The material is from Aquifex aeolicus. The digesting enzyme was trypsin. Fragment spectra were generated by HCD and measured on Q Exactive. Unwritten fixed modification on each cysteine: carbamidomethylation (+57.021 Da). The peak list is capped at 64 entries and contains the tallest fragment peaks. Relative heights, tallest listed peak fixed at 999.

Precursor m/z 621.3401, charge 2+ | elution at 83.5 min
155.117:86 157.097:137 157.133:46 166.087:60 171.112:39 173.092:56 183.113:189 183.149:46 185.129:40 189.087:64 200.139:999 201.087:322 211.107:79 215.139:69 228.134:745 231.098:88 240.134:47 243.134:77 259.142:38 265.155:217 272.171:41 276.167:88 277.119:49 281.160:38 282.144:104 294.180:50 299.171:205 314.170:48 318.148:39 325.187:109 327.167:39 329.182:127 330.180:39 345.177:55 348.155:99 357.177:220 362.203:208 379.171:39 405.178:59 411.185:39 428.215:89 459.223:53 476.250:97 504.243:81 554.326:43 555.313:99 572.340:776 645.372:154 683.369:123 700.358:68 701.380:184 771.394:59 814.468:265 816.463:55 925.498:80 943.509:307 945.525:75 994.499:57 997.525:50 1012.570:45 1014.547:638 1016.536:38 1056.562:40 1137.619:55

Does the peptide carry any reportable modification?
The answer is no.

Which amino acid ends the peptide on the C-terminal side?
K, that is, lysine.

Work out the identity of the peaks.
200.139 is a2, 572.340 is y5, 228.134 is b2, 1014.547 is y9, 201.087 is internal-AE, 943.509 is y8, 814.468 is y7, 362.203 is y3, 299.171 is b3, 701.380 is y6, 329.182 is internal-INT, 683.369 is y6-H2O, 325.187 is internal-PIN, 282.144 is b3-NH3, 555.313 is y5-NH3, 428.215 is b4, 925.498 is y8-H2O, 211.107 is b2-NH3, 243.134 is internal-EL, 215.139 is internal-EL-CO, 173.092 is internal-AE-CO, 345.177 is y3-NH3, 997.525 is y9-NH3, 314.170 is internal-LAE, 157.133 is internal-LA-CO, 554.326 is y5-H2O, 185.129 is internal-LA, 411.185 is b4-NH3, 281.160 is b3-H2O

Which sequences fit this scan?
NLAELEPINTK
Confidence: almost certain, 99%
Competing matches: none in contention

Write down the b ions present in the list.
b2, b3 and b4.

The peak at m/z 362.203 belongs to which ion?
At m/z 362.203: y3, corresponding to the last 3 residues (NTK), charge 1+.

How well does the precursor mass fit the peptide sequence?
The theoretical value, m/z 621.3404, yields a relative error of -0.5 ppm.

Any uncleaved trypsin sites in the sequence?
None.